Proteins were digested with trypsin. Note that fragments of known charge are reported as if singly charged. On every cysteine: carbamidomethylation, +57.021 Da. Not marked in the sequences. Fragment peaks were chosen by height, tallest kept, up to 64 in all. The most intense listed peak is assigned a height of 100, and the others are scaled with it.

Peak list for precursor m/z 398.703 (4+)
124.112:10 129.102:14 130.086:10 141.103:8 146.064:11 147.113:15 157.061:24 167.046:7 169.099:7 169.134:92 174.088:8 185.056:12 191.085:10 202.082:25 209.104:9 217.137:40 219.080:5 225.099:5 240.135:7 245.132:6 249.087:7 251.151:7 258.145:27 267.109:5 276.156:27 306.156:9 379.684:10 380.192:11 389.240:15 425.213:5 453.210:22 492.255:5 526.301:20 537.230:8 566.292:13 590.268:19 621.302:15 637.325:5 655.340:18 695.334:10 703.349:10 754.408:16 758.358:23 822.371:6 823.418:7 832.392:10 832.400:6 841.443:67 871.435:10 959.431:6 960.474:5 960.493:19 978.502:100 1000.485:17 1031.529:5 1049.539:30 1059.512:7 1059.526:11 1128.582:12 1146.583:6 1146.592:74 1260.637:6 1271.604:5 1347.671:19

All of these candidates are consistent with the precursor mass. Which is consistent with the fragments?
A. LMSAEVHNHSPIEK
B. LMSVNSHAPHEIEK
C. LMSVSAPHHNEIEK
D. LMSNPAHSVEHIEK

D; LMSNPAHSVEHIEK. Matched b and y ions per candidate: 6 for A, 9 for B, 8 for C and 13 for D.

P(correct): 99%
Peak annotations:
y8 978.502
y10 1146.592
y7 841.443
a2 217.137
y9 1049.539
y2 276.156
y2-H2O 258.145
internal SN 202.082
internal HSVE 453.210
y4 526.301
y8-H2O 960.493
y12 1347.671
y5 655.340
y6 754.408
internal PAHSVE 621.302
y3 389.240
y1 147.113
y1-H2O 129.102
y10-H2O 1128.582
internal EHI 380.192
internal MS-CO 191.085
y1-NH3 130.086
internal AH 209.104
internal PAH 306.156
internal SN-CO 174.088
internal PA-CO 141.103
internal HI 251.151
internal PA 169.099
y11 1260.637
b2 245.132
internal HS 225.099
y9-H2O 1031.529
y5-H2O 637.325
internal EH 267.109
internal PAHSV 492.255
internal MS 219.080